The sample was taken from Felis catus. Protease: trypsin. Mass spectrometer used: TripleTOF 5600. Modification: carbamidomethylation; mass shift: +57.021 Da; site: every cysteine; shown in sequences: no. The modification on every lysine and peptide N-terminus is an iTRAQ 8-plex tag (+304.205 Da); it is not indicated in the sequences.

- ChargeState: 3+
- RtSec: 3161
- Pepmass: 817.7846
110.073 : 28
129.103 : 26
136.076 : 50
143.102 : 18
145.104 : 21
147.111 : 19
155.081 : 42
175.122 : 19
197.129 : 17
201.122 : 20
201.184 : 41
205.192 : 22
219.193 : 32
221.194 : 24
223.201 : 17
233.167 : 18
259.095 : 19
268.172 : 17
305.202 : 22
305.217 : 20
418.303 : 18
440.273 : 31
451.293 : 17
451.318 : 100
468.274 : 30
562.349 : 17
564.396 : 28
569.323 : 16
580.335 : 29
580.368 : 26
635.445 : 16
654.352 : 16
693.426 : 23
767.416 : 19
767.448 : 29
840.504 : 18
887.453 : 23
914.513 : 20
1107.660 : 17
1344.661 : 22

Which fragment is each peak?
{"imm Y": 136.08, "a1": 440.27, "y1": 451.32, "b1": 468.27, "y2-H2O": 562.35, "y2": 580.37, "b2": 654.35, "b3": 767.45, "y4": 840.50, "b4": 914.51, "y7": 1107.66, "b8": 1344.66}

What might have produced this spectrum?
YWLFSDEVPGLFIEK
ID confidence: 99%
Competing matches: -